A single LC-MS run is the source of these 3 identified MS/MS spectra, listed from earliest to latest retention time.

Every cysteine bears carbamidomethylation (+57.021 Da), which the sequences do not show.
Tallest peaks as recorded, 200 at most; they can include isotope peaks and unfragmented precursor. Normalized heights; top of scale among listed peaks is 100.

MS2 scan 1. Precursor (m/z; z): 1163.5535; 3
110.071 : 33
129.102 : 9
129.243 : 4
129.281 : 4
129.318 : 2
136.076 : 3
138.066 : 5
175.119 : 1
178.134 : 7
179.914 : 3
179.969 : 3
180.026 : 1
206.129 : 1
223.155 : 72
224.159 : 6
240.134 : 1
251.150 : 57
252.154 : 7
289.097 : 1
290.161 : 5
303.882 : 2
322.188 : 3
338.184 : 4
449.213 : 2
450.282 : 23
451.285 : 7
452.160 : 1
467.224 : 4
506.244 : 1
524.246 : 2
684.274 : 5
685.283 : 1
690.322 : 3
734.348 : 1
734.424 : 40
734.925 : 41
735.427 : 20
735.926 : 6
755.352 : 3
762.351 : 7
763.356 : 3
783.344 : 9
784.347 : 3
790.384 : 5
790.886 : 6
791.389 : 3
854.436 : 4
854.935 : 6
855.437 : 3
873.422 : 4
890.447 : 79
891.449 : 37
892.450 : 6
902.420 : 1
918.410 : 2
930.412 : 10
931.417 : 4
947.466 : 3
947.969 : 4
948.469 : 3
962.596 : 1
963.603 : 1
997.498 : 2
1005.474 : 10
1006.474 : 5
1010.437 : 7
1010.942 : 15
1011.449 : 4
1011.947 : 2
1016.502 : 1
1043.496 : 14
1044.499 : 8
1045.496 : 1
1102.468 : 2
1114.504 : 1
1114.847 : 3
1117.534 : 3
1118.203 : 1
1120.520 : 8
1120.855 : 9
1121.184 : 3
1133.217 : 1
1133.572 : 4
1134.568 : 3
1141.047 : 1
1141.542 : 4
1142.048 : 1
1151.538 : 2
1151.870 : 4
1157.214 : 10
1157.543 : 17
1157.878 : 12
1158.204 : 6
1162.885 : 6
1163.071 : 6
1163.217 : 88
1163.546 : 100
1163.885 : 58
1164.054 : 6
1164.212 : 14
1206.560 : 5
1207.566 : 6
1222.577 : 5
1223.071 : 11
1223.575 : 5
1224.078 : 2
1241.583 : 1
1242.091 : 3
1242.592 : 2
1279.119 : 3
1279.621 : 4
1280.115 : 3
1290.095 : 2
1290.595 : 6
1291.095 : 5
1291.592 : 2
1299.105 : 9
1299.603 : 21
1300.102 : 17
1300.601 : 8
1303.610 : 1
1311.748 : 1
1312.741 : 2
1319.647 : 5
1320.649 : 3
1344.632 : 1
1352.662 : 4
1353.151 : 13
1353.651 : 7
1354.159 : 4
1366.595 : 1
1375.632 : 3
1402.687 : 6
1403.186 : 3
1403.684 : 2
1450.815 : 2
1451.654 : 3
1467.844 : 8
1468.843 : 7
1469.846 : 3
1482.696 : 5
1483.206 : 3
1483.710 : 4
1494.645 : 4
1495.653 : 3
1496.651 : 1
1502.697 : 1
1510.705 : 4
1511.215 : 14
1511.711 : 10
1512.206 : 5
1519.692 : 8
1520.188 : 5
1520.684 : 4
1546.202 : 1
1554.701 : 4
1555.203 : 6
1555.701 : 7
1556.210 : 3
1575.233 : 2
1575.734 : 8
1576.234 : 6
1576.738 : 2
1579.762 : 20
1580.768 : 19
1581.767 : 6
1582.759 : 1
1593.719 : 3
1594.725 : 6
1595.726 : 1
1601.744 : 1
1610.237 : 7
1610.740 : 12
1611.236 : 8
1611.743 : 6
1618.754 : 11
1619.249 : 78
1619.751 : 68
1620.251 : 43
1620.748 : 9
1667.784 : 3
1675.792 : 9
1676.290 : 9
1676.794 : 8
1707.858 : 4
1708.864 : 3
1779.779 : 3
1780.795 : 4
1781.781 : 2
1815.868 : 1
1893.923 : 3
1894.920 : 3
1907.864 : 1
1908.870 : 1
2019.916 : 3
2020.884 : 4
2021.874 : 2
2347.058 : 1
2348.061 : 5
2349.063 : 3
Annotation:
450.282: y3
890.447: y7
1005.474: y8
1133.572: y9
1319.647: y10
1579.762: y12
790.384: y12²⁺
1707.858: y13
854.436: y13²⁺
1893.923: y15
947.466: y15²⁺
1141.047: y18²⁺
1222.577: y19²⁺
1279.119: y20²⁺
1352.662: y21²⁺
1510.705: y24²⁺
1575.233: y25²⁺
1618.754: y26²⁺
251.150: b2
338.184: b3
467.224: b4
524.246: b5
684.274: b6
783.344: b7
930.412: b8
1043.496: b9
1206.560: b10
1366.595: b11
1494.645: b12
1593.719: b13
1779.779: b15
1907.864: b16
1241.583: b20²⁺
1299.105: b21²⁺
129.102: y1-H2O
873.422: y7-NH3
1610.237: y26-NH3²⁺
449.213: b4-H2O
1290.095: b21-H2O²⁺
1290.595: b21-NH3²⁺
223.155: a2
755.352: a7
902.420: a8
1157.214: prec-NH3³⁺
1162.885: prec³⁺
289.097: internal CQ
452.160: internal YCQ
690.322: internal PYWKD
110.071: imm H
136.076: imm Y
224.159: a2+i
252.154: b2+i
451.285: y3+i
685.283: b6+i
784.347: b7+i
790.886: y12²⁺+i
791.389: y12²⁺+2i
854.935: y13²⁺+i
855.437: y13²⁺+2i
891.449: y7+i
892.450: y7+2i
931.417: b8+i
947.969: y15²⁺+i
948.469: y15²⁺+2i
1006.474: y8+i
1044.499: b9+i
1045.496: b9+2i
1134.568: y9+i
1141.542: y18²⁺+i
1142.048: y18²⁺+2i
1157.543: prec-NH3³⁺+i
1157.878: prec-NH3³⁺+2i
1158.204: prec-NH3³⁺+3i
1163.217: prec³⁺+i
1163.546: prec³⁺+2i
1163.885: prec³⁺+3i
1207.566: b10+i
1223.071: y19²⁺+i
1223.575: y19²⁺+2i
1224.078: y19²⁺+3i
1242.091: b20²⁺+i
1242.592: b20²⁺+2i
1279.621: y20²⁺+i
1280.115: y20²⁺+2i
1291.095: b21-NH3²⁺+i
1291.592: b21-NH3²⁺+2i
1299.603: b21²⁺+i
1300.102: b21²⁺+2i
1300.601: b21²⁺+3i
1320.649: y10+i
1495.653: b12+i
1496.651: b12+2i
1511.215: y24²⁺+i
1511.711: y24²⁺+2i
1512.206: y24²⁺+3i
1575.734: y25²⁺+i
1576.234: y25²⁺+2i
1576.738: y25²⁺+3i
1580.768: y12+i
1581.767: y12+2i
1582.759: y12+3i
1594.725: b13+i
1595.726: b13+2i
1610.740: y26-NH3²⁺+i
1611.236: y26-NH3²⁺+2i
1611.743: y26-NH3²⁺+3i
1619.249: y26²⁺+i
1619.751: y26²⁺+2i
1620.251: y26²⁺+3i
1708.864: y13+i
1780.795: b15+i
1894.920: y15+i
1908.870: b16+i
ID: HISEGCVFIYCQVGEKPYWKDPNNDFRK via the M+2 peak
Posterior probability: 0.99
PTMs: only the fixed ones
Intensity explained: 74%
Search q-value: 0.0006
Residues the ladder does not order: H1-I2, G14-E15, P17-Y18, P22-D25, F26-K28

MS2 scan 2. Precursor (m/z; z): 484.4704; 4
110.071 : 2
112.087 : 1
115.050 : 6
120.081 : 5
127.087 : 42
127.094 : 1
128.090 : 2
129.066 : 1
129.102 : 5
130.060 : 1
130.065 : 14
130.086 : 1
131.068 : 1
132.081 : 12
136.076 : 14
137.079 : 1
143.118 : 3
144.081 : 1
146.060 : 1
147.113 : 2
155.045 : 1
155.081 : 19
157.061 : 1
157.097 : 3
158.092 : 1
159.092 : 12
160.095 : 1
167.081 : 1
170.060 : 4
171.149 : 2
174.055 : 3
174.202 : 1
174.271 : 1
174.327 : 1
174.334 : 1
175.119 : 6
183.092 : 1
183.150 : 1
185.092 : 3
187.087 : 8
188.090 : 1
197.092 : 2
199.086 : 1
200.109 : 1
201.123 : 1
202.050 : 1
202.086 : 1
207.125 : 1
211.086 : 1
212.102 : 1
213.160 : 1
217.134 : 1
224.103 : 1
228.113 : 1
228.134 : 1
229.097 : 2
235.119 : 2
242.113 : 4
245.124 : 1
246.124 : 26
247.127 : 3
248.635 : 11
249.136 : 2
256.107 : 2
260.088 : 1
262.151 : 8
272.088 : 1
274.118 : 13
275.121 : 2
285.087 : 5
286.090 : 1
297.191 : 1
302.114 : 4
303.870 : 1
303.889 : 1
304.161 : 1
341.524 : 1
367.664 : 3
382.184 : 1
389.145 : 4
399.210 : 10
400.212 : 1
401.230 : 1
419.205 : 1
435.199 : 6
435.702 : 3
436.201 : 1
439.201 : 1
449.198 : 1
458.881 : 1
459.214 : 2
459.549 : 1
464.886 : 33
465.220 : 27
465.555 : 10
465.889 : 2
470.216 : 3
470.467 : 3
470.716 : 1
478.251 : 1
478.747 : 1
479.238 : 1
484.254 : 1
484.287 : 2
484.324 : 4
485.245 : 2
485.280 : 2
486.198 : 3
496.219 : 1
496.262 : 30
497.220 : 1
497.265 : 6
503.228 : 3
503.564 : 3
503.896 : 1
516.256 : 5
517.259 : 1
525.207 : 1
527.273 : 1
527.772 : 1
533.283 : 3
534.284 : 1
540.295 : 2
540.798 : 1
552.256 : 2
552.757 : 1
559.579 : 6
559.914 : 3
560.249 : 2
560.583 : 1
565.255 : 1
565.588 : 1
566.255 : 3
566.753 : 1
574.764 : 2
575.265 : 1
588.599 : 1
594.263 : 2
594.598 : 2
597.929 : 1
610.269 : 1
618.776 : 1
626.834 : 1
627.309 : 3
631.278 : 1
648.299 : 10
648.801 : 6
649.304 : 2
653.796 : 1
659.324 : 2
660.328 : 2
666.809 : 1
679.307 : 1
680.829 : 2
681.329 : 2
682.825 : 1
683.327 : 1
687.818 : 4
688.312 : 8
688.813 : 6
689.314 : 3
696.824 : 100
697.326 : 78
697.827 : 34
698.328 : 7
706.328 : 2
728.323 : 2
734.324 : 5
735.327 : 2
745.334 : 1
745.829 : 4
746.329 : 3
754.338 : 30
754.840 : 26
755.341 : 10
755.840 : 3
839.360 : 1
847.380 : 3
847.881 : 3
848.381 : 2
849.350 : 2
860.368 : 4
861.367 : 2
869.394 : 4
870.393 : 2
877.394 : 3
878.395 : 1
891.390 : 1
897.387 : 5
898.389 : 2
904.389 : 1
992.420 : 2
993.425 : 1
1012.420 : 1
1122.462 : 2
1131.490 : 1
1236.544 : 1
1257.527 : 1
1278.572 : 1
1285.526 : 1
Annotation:
175.119: y1
262.151: y2
399.210: y3
200.109: y3²⁺
496.262: y4
248.635: y4²⁺
659.324: y5
877.394: y6
439.201: y6²⁺
992.420: y7
574.764: y8²⁺
648.299: y9²⁺
696.824: y10²⁺
464.886: y10³⁺
754.338: y11²⁺
503.228: y11³⁺
847.380: y12²⁺
565.255: y12³⁺
594.263: y13³⁺
470.216: y14⁴⁺
155.081: b2
242.113: b3
158.092: y1-NH3
245.124: y2-NH3
382.184: y3-NH3
478.251: y4-H2O
479.238: y4-NH3
860.368: y6-NH3
1131.490: y8-NH3
566.255: y8-NH3²⁺
1278.572: y9-NH3
687.818: y10-H2O²⁺
688.312: y10-NH3²⁺
745.334: y11-H2O²⁺
745.829: y11-NH3²⁺
224.103: b3-H2O
525.207: b5-H2O
127.087: a2
157.097: internal PS-CO
167.081: internal PS-H2O
185.092: internal PS
207.125: internal PH-CO
235.119: internal PH
246.124: internal SW-CO
256.107: internal SW-H2O
274.118: internal SW
302.114: internal WD
389.145: internal SWD
401.230: internal PFR
419.205: internal FRD
486.198: internal PSWD
516.256: internal DPFR
734.324: internal PFRDW[Dioxidation]
897.387: internal PFRDW[Dioxidation]Y
110.071: imm H
112.087: imm R-NH3
120.081: imm F
136.076: imm Y
159.092: imm W
128.090: a2+i
137.079: imm Y+i
160.095: imm W+i
247.127: internal SW-CO+i
249.136: y4²⁺+i
275.121: internal SW+i
400.212: y3+i
465.220: y10³⁺+i
465.555: y10³⁺+2i
465.889: y10³⁺+3i
470.467: y14⁴⁺+i
470.716: y14⁴⁺+2i
497.265: y4+i
503.564: y11³⁺+i
503.896: y11³⁺+2i
517.259: internal DPFR+i
565.588: y12³⁺+i
566.753: y8-NH3²⁺+i
575.265: y8²⁺+i
594.598: y13³⁺+i
648.801: y9²⁺+i
649.304: y9²⁺+2i
660.328: y5+i
688.813: y10-NH3²⁺+i
689.314: y10-NH3²⁺+2i
697.326: y10²⁺+i
697.827: y10²⁺+2i
698.328: y10²⁺+3i
735.327: internal PFRDW[Dioxidation]+i
746.329: y11-NH3²⁺+i
754.840: y11²⁺+i
755.341: y11²⁺+2i
755.840: y11²⁺+3i
847.881: y12²⁺+i
848.381: y12²⁺+2i
861.367: y6-NH3+i
878.395: y6+i
898.389: internal PFRDW[Dioxidation]Y+i
993.425: y7+i
ID: GPSWDPFRDW[Dioxidation]YPHSR
Posterior probability: 0.90
PTMs: dioxidation on W10
Mass error: +1.5 ppm
Intensity explained: 80%
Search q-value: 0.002
Residues the ladder does not order: none

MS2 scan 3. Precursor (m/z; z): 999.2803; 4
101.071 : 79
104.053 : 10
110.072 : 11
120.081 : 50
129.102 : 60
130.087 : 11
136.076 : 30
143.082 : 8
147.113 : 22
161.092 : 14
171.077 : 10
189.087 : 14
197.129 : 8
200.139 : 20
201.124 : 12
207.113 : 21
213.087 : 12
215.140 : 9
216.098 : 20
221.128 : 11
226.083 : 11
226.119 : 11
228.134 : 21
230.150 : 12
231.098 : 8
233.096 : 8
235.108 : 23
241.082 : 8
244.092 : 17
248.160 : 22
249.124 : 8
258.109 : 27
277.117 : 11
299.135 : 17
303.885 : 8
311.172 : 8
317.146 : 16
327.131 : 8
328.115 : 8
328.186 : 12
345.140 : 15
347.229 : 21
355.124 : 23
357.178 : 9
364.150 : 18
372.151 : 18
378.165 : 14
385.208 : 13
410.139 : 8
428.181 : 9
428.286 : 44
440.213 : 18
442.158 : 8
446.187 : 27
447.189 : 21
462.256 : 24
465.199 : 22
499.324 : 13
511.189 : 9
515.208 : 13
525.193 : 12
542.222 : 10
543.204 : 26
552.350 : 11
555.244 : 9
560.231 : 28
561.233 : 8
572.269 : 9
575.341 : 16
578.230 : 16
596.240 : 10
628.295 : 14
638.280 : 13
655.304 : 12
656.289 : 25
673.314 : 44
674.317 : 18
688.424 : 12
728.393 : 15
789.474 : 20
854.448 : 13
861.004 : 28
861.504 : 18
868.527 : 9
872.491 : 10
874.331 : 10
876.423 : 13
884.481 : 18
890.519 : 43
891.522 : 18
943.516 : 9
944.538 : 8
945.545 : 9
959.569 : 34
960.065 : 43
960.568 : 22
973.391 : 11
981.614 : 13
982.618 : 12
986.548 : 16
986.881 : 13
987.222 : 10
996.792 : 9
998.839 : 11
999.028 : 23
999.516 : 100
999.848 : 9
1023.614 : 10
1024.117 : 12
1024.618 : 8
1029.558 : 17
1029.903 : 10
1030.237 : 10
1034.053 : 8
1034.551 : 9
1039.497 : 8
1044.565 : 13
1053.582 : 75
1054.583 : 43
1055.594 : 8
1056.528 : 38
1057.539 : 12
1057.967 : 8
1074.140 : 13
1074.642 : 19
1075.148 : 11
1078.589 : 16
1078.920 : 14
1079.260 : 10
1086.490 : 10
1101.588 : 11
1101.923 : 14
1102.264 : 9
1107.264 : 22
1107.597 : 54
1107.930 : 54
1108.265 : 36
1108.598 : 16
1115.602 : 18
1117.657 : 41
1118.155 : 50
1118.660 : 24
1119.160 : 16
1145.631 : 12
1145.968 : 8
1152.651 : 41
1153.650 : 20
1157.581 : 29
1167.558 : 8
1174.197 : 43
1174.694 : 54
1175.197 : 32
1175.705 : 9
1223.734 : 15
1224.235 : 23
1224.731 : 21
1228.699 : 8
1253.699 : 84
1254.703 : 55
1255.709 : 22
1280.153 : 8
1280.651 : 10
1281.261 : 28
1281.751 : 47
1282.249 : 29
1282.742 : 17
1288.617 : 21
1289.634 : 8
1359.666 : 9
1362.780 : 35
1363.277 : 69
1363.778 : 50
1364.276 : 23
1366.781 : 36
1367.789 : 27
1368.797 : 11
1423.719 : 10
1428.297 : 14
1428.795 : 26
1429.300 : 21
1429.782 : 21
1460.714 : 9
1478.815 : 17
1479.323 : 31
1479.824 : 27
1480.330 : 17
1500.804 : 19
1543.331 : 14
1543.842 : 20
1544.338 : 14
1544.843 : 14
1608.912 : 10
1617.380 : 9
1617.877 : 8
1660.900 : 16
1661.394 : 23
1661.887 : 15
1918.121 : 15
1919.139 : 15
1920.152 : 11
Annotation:
147.113: y1
248.160: y2
347.229: y3
462.256: y4
575.341: y5
688.424: y6
789.474: y7
890.519: y8
1053.582: y9
1152.651: y10
1253.699: y11
1366.781: y12
1608.912: y14
1918.121: y17
959.569: y17²⁺
1023.614: y18²⁺
1074.140: y19²⁺
1117.657: y20²⁺
1174.197: y21²⁺
1223.734: y22²⁺
1362.780: y24²⁺
1428.297: y25²⁺
1478.815: y26²⁺
1543.331: y27²⁺
1107.264: y29³⁺
189.087: b2
317.146: b3
446.187: b4
560.231: b5
673.314: b6
129.102: y1-H2O
130.087: y1-NH3
230.150: y2-H2O
171.077: b2-H2O
299.135: b3-H2O
428.181: b4-H2O
542.222: b5-H2O
543.204: b5-NH3
655.304: b6-H2O
656.289: b6-NH3
161.092: a2
197.129: internal PV
200.139: internal NI-CO
201.124: internal IS
207.113: internal SF-CO
213.087: internal ET-H2O
215.140: internal LT
216.098: internal SQ
226.083: internal EN-H2O
228.134: internal NI
231.098: internal ET
233.096: internal TM
235.108: internal SF
244.092: internal EN
249.124: internal FE-CO
258.109: internal QE
277.117: internal FE
327.131: internal SQE-H2O
328.186: internal DVL
345.140: internal SQE
357.178: internal ENI
364.150: internal SFE
372.151: internal QEN
378.165: internal FET
410.139: internal MYD
465.199: internal SFET
511.189: internal TMYD
552.350: internal PVLNK
101.071: imm Q
104.053: imm M
120.081: imm F
136.076: imm Y
561.233: b5+i
674.317: b6+i
891.522: y8+i
960.065: y17²⁺+i
960.568: y17²⁺+2i
1024.117: y18²⁺+i
1024.618: y18²⁺+2i
1054.583: y9+i
1055.594: y9+2i
1074.642: y19²⁺+i
1075.148: y19²⁺+2i
1107.597: y29³⁺+i
1107.930: y29³⁺+2i
1108.265: y29³⁺+3i
1118.155: y20²⁺+i
1118.660: y20²⁺+2i
1119.160: y20²⁺+3i
1153.650: y10+i
1174.694: y21²⁺+i
1175.197: y21²⁺+2i
1175.705: y21²⁺+3i
1224.235: y22²⁺+i
1224.731: y22²⁺+2i
1254.703: y11+i
1255.709: y11+2i
1363.277: y24²⁺+i
1363.778: y24²⁺+2i
1364.276: y24²⁺+3i
1367.789: y12+i
1368.797: y12+2i
1428.795: y25²⁺+i
1429.300: y25²⁺+2i
1479.323: y26²⁺+i
1479.824: y26²⁺+2i
1480.330: y26²⁺+3i
1543.842: y27²⁺+i
1544.338: y27²⁺+2i
1544.843: y27²⁺+3i
1919.139: y17+i
1920.152: y17+2i
ID: TSQENISFETMYDVLSTKPVLNKLTVYTTLIDVTK via the M+2 peak
Posterior probability: 0.99
PTMs: none
Intensity explained: 67%
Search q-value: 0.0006
Residues the ladder does not order: T1-S2, S7-F8, Y12-D13, P19-L21, N22-K23

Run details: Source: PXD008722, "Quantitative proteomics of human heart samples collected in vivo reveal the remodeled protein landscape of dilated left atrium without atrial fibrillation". The sample was obtained from Homo sapiens. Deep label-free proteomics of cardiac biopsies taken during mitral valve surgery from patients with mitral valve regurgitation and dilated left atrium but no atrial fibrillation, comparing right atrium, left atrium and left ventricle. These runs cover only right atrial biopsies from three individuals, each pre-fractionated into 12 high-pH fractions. The sample: material: right atrium biopsy; clinical group: mitral valve regurgitation; fraction: 5. Enzymatic digestion was performed using trypsin. Run on Q Exactive, fragmented with HCD.